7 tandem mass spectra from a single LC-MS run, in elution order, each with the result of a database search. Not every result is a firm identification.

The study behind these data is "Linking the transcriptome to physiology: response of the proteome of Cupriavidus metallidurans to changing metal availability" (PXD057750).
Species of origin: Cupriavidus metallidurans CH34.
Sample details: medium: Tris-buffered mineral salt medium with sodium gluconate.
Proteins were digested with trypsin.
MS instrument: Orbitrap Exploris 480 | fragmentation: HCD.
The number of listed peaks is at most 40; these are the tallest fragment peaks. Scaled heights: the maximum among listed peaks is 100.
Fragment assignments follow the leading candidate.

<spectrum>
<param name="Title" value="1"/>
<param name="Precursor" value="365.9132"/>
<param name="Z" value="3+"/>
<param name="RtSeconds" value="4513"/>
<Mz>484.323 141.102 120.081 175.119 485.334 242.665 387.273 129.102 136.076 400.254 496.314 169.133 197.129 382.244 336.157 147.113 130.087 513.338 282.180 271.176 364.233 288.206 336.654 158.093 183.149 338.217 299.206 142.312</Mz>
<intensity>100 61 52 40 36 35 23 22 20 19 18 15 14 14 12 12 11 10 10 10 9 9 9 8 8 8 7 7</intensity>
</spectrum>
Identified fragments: 484.323 -> y4+, 141.102 -> b2-H2O++, 175.119 -> y1+, 242.665 -> y4++, 387.273 -> y3+, 400.254 -> b3+, 496.314 -> b4-NH3+, 169.133 -> int VP-CO, 197.129 -> int VP, 382.244 -> b3-H2O+, 513.338 -> b4+, 282.180 -> b2-NH3+, 271.176 -> y2-NH3+, 288.206 -> y2+, 158.093 -> y1-NH3+, 299.206 -> b2+
Leading candidate: [+57.0215]-KLTIVPVLR
Confidence: 40%
Close rivals: K[+57.0215]LTIVPVLR (35%); other (25%)
The doubt is over which residue is modified.

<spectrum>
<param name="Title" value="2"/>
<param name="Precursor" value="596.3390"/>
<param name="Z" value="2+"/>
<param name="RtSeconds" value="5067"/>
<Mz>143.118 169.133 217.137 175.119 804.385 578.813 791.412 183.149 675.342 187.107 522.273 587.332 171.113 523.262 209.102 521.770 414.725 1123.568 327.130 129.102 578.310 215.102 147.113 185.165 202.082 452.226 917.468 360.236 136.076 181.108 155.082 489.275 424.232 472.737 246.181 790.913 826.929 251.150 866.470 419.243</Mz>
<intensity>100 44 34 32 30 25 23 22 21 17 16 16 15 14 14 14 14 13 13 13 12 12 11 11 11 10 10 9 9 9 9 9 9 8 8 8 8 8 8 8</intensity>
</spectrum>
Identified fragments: 587.332 -> prec-H2O++, 129.102 -> a2+, 147.113 -> y1+, 246.181 -> y2+
Leading candidate: VGDVIHLPDVK
Confidence: 30%
Close rivals: AVEAKFGDKVK (5%); other (65%)
More than one peptide fits the precursor and some of the fragments.

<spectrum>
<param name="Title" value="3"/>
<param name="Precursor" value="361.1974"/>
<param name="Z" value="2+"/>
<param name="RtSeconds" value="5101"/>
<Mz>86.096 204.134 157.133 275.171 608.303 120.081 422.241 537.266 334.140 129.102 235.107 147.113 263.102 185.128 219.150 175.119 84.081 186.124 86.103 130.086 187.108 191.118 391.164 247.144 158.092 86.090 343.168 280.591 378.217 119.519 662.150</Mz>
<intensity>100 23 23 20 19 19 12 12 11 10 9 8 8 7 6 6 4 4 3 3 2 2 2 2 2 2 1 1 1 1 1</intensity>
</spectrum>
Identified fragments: 86.096 -> immonium L/I, 204.134 -> y2+, 157.133 -> a2+, 275.171 -> y3+, 608.303 -> y6+, 120.081 -> immonium F, 422.241 -> y4+, 537.266 -> y5+, 334.140 -> int ADF, 129.102 -> y1-H2O+, 235.107 -> int DF-CO, 147.113 -> y1+, 263.102 -> int DF, 185.128 -> b2+, 84.081 -> immonium K-NH3, 186.124 -> y2-H2O+, 130.086 -> y1-NH3+, 187.108 -> y2-NH3+, 391.164 -> int DFAG
Leading candidate: LADFAGK
Confidence: 99%
Modifications: none | Intensity explained: 91% | Bonds covered: 6 of 6 | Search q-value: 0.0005

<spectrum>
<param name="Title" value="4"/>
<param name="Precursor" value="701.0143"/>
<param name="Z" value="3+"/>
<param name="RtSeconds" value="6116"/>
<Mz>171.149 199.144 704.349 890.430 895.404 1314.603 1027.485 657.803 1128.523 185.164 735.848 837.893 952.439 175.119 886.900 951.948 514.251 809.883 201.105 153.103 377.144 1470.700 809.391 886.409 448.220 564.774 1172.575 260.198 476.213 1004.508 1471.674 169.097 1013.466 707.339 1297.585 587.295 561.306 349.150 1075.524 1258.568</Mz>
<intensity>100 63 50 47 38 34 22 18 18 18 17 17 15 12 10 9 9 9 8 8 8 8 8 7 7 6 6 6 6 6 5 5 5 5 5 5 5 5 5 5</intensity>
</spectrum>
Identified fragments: 171.149 -> a2+, 199.144 -> b2+, 704.349 -> y6+, 890.430 -> y7+, 895.404 -> y16++, 1314.603 -> y11+, 1027.485 -> y8+, 657.803 -> y11++, 1128.523 -> y9+, 735.848 -> y13++, 837.893 -> y15++, 175.119 -> y1+, 886.900 -> y16-NH3++, 951.948 -> y17++, 514.251 -> y8++, 377.144 -> int N[+0.9840]GFG, 1470.700 -> y13+, 809.391 -> y14++, 886.409 -> y16-H2O++, 564.774 -> y9++, 707.339 -> y12++, 1297.585 -> y11-NH3+
Leading candidate: VVLN[+0.9840]GFGVGETHWGC[+57.0215]LAQR
Confidence: 90%
Modifications: deamidation on N4 and carbamidomethylation on C15 | Intensity explained: 80% | Bonds covered: 12 of 18

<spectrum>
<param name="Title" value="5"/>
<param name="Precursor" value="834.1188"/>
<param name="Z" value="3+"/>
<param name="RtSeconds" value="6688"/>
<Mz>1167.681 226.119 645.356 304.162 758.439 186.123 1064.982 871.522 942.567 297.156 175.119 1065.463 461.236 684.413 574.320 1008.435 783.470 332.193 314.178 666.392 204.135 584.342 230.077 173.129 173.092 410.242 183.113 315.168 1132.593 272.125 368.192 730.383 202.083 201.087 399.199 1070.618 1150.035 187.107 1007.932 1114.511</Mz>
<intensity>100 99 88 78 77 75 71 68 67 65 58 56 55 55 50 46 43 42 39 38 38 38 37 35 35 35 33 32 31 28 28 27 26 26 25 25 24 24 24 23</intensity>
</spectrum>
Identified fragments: 1167.681 -> y11+, 226.119 -> int PQ, 645.356 -> y6+, 758.439 -> y7+, 186.123 -> y2-H2O+, 871.522 -> y8+, 942.567 -> y9+, 297.156 -> int PQA, 461.236 -> y4+, 684.413 -> b6+, 574.320 -> y5+, 783.470 -> b7+, 332.193 -> y3+, 314.178 -> y6-H2O++, 666.392 -> b6-H2O+, 204.135 -> y2+, 584.342 -> y11++, 230.077 -> int DN, 173.092 -> int AT, 410.242 -> int PQAL, 315.168 -> y3-NH3+, 1132.593 -> b10+, 202.083 -> int NS, 1070.618 -> y10+, 187.107 -> y2-NH3+
Leading candidate: IK[+57.0215]NATVVSFDNSPQALLALEQGK
Confidence: 45%
Close rivals: [+57.0215]-IKNATVVSFDNSPQALLALEQGK (25%); other (30%)
The doubt is over which residue is modified.

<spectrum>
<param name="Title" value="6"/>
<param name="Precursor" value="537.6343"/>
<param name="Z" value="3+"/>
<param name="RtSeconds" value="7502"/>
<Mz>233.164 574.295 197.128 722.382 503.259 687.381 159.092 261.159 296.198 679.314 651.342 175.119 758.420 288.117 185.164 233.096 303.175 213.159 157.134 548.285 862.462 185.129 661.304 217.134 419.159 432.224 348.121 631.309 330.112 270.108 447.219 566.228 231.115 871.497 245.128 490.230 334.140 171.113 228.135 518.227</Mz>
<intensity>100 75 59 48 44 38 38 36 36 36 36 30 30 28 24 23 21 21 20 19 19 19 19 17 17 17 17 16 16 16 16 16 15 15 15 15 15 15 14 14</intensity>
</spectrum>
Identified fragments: 574.295 -> y6+, 722.382 -> b8-H2O+, 503.259 -> y5+, 687.381 -> y7+, 651.342 -> b7-H2O+, 175.119 -> y1+, 758.420 -> y8+, 303.175 -> y3+, 432.224 -> y4+, 871.497 -> y9+
Leading candidate: ST[-18.0106]TAVNLALALAAEGAR
Confidence: 35%
Close rivals: STT[-18.0106]AVNLALALAAEGAR (35%); S[-18.0106]TTAVNLALALAAEGAR (20%)
The doubt is over which residue is modified.

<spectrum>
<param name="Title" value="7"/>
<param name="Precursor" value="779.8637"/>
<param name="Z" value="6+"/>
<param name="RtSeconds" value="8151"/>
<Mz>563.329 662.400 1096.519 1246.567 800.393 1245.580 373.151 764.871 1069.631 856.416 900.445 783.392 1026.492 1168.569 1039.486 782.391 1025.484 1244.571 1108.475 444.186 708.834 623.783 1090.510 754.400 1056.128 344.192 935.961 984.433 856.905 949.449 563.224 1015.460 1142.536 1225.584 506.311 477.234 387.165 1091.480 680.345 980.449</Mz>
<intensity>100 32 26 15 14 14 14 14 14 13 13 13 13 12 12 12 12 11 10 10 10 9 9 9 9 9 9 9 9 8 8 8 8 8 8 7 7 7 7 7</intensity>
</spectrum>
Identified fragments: 563.329 -> y5+, 662.400 -> y6+, 373.151 -> b3+, 444.186 -> b4+, 1090.510 -> y18-NH3++, 506.311 -> y4+, 387.165 -> int EWA, 680.345 -> y12++
Leading candidate: GEWAEQPDFREPPLTLEGTADHWNHREDGDYFSQVGALFR selected as M+1
Confidence: 45%
Close rivals: GEWAEQPDFREPPLTLEGTADHWN[+0.9840]HREDGDYFSQVGALFR (5%); GEWAEQPDFREPPLTLEGTADHWNHREDGDYFSQ[+0.9840]VGALFR (5%); other (45%)
Either deamidation, or the instrument picked a heavier isotope.